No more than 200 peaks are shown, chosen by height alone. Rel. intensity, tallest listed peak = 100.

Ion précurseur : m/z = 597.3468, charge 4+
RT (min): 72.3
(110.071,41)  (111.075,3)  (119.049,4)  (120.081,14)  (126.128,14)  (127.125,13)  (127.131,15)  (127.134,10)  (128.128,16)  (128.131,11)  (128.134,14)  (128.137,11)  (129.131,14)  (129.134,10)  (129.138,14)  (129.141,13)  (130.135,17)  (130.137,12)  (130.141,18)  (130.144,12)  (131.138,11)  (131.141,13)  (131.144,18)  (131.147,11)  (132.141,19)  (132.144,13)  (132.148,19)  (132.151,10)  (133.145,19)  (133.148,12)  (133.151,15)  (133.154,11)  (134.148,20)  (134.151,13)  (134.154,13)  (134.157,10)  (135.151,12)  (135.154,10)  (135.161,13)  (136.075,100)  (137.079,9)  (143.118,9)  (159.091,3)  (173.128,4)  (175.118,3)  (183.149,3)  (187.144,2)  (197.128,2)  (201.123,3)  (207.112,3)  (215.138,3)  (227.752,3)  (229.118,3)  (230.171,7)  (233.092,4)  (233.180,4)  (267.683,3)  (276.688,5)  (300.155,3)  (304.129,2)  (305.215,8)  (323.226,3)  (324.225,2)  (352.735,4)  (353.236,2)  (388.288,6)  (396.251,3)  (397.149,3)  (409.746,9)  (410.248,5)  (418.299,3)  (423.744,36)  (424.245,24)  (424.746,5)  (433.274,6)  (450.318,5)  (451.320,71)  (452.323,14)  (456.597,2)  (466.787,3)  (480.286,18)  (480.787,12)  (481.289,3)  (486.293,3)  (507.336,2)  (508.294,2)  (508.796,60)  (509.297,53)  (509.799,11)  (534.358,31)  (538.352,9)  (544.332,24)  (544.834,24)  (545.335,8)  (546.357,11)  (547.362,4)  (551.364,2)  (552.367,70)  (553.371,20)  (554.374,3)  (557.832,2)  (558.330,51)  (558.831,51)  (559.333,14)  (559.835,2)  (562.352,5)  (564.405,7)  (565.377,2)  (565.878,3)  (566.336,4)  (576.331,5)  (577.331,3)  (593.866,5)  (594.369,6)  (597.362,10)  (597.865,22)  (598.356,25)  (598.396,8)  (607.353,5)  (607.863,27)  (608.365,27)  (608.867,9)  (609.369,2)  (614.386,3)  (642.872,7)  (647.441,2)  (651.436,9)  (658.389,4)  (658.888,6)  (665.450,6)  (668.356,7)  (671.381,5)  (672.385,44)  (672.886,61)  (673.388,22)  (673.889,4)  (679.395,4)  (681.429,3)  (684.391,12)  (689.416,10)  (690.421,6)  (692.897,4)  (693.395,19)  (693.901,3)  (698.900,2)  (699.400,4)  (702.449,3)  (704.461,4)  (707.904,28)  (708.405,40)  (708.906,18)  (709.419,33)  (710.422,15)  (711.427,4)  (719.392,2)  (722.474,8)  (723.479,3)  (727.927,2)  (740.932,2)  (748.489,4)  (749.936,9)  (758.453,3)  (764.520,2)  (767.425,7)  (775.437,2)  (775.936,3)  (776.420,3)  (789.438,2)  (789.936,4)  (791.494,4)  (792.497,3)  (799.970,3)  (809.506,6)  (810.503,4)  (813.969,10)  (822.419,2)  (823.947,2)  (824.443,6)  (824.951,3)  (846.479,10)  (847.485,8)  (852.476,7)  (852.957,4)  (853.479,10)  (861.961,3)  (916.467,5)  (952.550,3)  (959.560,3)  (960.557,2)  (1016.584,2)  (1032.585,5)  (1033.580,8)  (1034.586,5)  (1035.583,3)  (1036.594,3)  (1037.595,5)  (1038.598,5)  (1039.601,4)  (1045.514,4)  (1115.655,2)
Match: (tmtpro)-QLYHLGVVEAYSGLTK(tmtpro)
Estimated confidence: very strong, 99%
Molecular formula: C98[13C]14H178N22[15N]4O30
Precursor error: +1.2 ppm
Matched intensity: 76%
Bonds covered: 15 of 15
Source protein: ATP-dependent RNA helicase A (DHX9, Q08211)
Protein positions: 249-264
Organism: Homo sapiens
Order not fixed by the main ion series: none
Annotated peaks: 451.32 y1, 552.37 y2, 276.69 y2^2, 665.45 y3, 722.47 y4, 809.51 y5, 433.27 b1, 546.36 b2, 709.42 b3, 846.48 b4, 423.74 b4^2, 959.56 b5, 480.29 b5^2, 1016.58 b6, 508.80 b6^2, 1115.66 b7, 558.33 b7^2, 607.86 b8^2, 672.39 b9^2, 707.90 b10^2, 789.44 b11^2, 534.36 y2-18, 267.68 y2-18^2, 647.44 y3-18, 324.23 y3-18^2, 704.46 y4-18, 352.74 y4-18^2, 791.49 y5-18, 396.25 y5-18^2, 698.90 b10-18^2, 823.95 b12-18^2, 824.44 b12-17^2, 852.96 b13-17^2, 681.43 a3, 187.14 int LT-28, 197.13 int LT-18, 201.12 int VE-28, 215.14 int LT, 229.12 int VE, 300.16 int VEA, 110.07 immonium H, 136.08 immonium Y, 305.22 whole tag, 126.13 tag reporter, 127.13 tag reporter, 127.13 tag reporter, 127.13 tag reporter, 128.13 tag reporter, 128.13 tag reporter, 128.13 tag reporter, 128.14 tag reporter, 129.13 tag reporter, 129.13 tag reporter, 129.14 tag reporter, 129.14 tag reporter, 130.14 tag reporter, 130.14 tag reporter, 130.14 tag reporter, 130.14 tag reporter, 131.14 tag reporter, 131.14 tag reporter, 131.14 tag reporter, 131.15 tag reporter, 132.14 tag reporter, 132.14 tag reporter, 132.15 tag reporter, 132.15 tag reporter, 133.15 tag reporter, 133.15 tag reporter, 133.15 tag reporter, 133.15 tag reporter, 134.15 tag reporter, 134.15 tag reporter, 134.15 tag reporter, 134.16 tag reporter, 135.15 tag reporter, 135.15 tag reporter, 135.16 tag reporter, 111.08 immonium H M+1, 137.08 immonium Y M+1, 353.24 y4-18^2 M+1, 424.25 b4^2 M+1, 424.75 b4^2 M+2, 452.32 y1 M+1, 480.79 b5^2 M+1, 481.29 b5^2 M+2, 509.30 b6^2 M+1, 509.80 b6^2 M+2, 547.36 b2 M+1, 553.37 y2 M+1, 554.37 y2 M+2, 558.83 b7^2 M+1, 559.33 b7^2 M+2, 559.84 b7^2 M+3, 608.37 b8^2 M+1, 608.87 b8^2 M+2, 609.37 b8^2 M+3, 672.89 b9^2 M+1, 673.39 b9^2 M+2, 673.89 b9^2 M+3, 708.41 b10^2 M+1, 708.91 b10^2 M+2, 710.42 b3 M+1, 711.43 b3 M+2, 723.48 y4 M+1, 792.50 y5-18 M+1, 810.50 y5 M+1, 824.95 b12-17^2 M+1, 847.49 b4 M+1, 960.56 b5 M+1

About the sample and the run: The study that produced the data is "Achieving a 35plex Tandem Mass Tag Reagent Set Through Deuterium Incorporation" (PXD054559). This sample is of Homo sapiens origin. Recorded for this sample: material: cells. Protein cleavage by trypsin. Precursors were fragmented using HCD.